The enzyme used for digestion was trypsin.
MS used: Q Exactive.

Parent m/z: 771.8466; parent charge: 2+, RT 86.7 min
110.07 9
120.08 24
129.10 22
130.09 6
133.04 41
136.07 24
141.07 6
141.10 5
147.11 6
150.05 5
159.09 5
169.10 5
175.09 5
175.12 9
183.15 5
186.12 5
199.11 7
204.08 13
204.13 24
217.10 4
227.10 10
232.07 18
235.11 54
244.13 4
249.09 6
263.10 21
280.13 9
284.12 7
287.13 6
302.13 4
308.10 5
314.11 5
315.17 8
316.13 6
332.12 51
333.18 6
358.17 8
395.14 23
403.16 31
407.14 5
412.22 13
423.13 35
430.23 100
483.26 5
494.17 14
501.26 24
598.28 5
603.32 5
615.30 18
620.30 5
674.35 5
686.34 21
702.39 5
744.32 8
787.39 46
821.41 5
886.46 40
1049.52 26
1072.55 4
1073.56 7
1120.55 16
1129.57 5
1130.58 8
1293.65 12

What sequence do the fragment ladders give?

Precursor: m/z 771.8466; charge: 2+; neutral mass: 1541.679 Da.

y series, C-terminal residue first, counted from water plus a proton (19.018):
y1 147.11: +128.09 = K
y2 204.13: +57.02 = G
y3 333.18: +129.05 = E
y4 430.23: +97.05 = P
y5 501.26: +71.03 = A
y6 615.30: +114.04 = N
y7 686.34: +71.04 = A
y8 787.39: +101.05 = T
y9 886.46: +99.07 = V
y10 1049.52: +163.06 = Y
y11 1120.55: +71.03 = A
Step from the last y ion to MH+: 422.14 = a gap (residues unknown)

b series, N-terminal residue first, counted from a proton (1.007):
b2 263.10: +262.09 = maybe D + F, or M + M; order not shown
b3 423.13: +160.03 = C(+57.02)
b4 494.17: +71.04 = A

These singly charged ions give only part of the sequence: [gap 262.09]C(+57.02)AYVTANAPEGK.

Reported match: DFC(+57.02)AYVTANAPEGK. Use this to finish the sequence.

The gap of 262.09 is DF, calculated 262.095.
Total: 1541.682 Da calculated, 1541.679 Da from the precursor.

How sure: 99%
Labelled peaks:
147.11 → y1
204.13 → y2
333.18 → y3
430.23 → y4
501.26 → y5
615.30 → y6
686.34 → y7
787.39 → y8
886.46 → y9
1049.52 → y10
1120.55 → y11
263.10 → b2
423.13 → b3
494.17 → b4
129.10 → y1-H2O
130.09 → y1-NH3
186.12 → y2-H2O
315.17 → y3-H2O
412.22 → y4-H2O
483.26 → y5-H2O
598.28 → y6-NH3
235.11 → a2
395.14 → a3
141.10 → internal AP-CO
169.10 → internal AP
199.11 → internal PE-CO
204.08 → internal C(+57.02)A-CO
227.10 → internal PE
232.07 → internal C(+57.02)A
284.12 → internal PEG
287.13 → internal TAN
308.10 → internal FC(+57.02)
358.17 → internal TANA
120.08 → Imm-F
133.04 → Imm-C(cam)
136.07 → Imm-Y